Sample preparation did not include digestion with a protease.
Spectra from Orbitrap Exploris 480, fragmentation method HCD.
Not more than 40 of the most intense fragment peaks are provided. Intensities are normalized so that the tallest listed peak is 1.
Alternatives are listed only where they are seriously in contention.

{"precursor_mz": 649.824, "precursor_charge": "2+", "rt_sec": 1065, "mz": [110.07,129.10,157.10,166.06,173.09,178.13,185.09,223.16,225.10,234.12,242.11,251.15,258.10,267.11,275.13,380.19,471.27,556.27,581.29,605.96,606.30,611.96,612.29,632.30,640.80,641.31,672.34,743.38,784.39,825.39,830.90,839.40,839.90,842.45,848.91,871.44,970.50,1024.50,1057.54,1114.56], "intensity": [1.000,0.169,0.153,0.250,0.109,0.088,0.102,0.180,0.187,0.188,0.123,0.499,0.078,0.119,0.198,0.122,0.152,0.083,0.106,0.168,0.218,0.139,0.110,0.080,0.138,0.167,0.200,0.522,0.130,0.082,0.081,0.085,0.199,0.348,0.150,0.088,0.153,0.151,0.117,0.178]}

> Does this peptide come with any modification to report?
No, there is none to report.

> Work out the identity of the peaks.
y4 471.27, y6 +SN 672.34, y7 +A 743.38, y8 +V 842.45, y9 +Q 970.50, y10 +S 1057.54, y11 +G 1114.56, b2 +SP 185.09, b3 +G 242.11, b6 +SQV 556.27, a2 157.10, precursor-NH3 2+ 641.31

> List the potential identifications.
  SPGSQVASNPRQA | 0.99

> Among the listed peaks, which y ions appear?
y4, y6, y7, y8, y9, y10 and y11.